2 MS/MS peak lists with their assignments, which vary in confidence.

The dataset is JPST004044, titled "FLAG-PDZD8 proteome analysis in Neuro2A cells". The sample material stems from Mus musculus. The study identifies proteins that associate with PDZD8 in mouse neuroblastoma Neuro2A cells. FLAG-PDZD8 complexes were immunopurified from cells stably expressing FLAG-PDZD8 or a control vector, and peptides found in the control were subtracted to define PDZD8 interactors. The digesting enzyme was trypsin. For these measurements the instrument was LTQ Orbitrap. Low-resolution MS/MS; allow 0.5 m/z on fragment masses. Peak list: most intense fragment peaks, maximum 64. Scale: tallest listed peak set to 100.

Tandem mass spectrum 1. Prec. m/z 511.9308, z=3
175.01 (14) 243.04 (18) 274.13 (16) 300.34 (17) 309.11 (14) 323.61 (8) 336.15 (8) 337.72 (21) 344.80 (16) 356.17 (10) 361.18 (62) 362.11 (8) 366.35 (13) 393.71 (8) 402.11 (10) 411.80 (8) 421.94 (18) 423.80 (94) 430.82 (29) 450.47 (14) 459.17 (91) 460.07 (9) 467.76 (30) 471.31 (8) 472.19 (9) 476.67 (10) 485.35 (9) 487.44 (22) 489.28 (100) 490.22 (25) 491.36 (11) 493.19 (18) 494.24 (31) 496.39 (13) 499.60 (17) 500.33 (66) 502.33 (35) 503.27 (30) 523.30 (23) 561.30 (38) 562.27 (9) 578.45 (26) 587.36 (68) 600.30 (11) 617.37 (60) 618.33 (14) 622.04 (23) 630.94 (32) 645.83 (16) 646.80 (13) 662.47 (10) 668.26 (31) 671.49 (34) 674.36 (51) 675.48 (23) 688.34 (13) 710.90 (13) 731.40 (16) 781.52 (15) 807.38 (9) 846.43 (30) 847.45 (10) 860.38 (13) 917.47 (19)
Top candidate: FRE(+57.02)ALGDAQQSVR (35%); (+57.02)-FREALGDAQQSVR (30%); something else (35%)
Fragment assignments under the best match:
175.01,y1
274.13,y2
361.18,y3
489.28,y4
617.37,y5
688.34,y6
344.80,y6(2+)
402.11,y7(2+)
860.38,y8
430.82,y8(2+)
487.44,y9(2+)
561.30,b4
674.36,b5
337.72,b5(2+)
731.40,b6
366.35,b6(2+)
846.43,b7
423.80,b7(2+)
917.47,b8
459.17,b8(2+)
587.36,b10(2+)
630.94,b11(2+)
471.31,y4-H2O
600.30,y5-NH3
578.45,b10-H2O(2+)
671.49,b12-H2O(2+)
472.19,b3-H2O or y4-NH3
362.11,y3 13C
562.27,b4 13C
618.33,y5 13C
675.48,b5 13C
847.45,b7 13C

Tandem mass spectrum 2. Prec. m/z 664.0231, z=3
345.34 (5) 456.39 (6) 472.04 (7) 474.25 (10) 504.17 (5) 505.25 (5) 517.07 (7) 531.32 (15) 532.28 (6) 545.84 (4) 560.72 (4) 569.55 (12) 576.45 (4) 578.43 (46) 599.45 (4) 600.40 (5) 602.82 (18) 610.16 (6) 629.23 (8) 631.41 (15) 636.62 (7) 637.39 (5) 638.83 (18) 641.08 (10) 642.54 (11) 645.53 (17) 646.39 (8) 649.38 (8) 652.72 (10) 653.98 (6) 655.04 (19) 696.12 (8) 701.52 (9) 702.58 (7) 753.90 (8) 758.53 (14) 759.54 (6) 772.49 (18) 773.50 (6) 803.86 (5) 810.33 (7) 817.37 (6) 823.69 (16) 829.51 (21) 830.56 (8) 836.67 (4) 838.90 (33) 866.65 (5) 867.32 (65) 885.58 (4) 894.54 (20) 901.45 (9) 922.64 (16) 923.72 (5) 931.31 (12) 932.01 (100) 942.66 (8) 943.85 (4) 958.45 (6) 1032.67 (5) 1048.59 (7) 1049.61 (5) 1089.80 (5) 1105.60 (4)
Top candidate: KEGGLDD(+57.02)SVFIAVKEIGR (50%); KEGGLDDSVFIAVKE(+57.02)IGR (5%); KEGGLD(+57.02)DSVFIAVKEIGR (5%); something else (40%)
Fragment assignments under the best match:
345.34,y3
474.25,y4
701.52,y6
885.58,y8
1032.67,y9
517.07,y9(2+)
696.12,y12(2+)
753.90,y13(2+)
838.90,y15(2+)
867.32,y16(2+)
578.43,y16(3+)
600.40,b6
958.45,b9
1105.60,b10
645.53,b12(2+)
823.69,b15(2+)
456.39,y4-H2O
829.51,y15-H2O(2+)
922.64,y17-H2O(2+)
772.49,y7 or b7